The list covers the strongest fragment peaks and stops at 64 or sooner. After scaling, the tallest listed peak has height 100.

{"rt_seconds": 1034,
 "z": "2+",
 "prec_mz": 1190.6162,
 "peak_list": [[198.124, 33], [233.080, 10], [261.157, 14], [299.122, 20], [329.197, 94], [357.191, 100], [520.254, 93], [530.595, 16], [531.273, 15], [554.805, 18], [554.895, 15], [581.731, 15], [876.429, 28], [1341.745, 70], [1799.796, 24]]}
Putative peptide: (+57.02)-IWYLQDYPLMEVGIVELNK, low
Fragment assignments: {"y2": 261.16, "a2": 329.20, "b2": 357.19, "b3": 520.25, "b6": 876.43, "y12": 1341.75}

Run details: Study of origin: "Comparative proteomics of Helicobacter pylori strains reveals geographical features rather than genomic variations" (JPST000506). Experimental condition: organism: Helicobacter pylori. Enzymatic digestion was performed using trypsin.